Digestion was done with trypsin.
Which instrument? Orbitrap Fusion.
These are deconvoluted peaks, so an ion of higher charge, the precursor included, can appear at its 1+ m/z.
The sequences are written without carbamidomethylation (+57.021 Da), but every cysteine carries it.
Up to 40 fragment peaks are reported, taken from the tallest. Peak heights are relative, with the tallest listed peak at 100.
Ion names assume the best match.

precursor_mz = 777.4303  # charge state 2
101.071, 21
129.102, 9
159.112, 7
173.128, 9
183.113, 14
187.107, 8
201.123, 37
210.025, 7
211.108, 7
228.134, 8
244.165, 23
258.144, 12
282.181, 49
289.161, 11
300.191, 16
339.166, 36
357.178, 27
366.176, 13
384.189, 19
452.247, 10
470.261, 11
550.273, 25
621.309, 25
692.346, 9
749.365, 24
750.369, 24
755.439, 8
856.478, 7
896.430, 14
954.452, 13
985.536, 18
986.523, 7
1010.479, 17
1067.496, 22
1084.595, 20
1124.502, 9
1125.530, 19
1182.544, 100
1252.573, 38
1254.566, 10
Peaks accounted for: 339.166 [b4-H2O+]; 357.178 [b4+]; 244.165 [y2+]; 1084.595 [y11+]; 470.261 [b5+]; 452.247 [b5-H2O+]; 129.102 [y1-H2O+]
Proposed peptide: AVADLLGDLEAGKGPK [about even]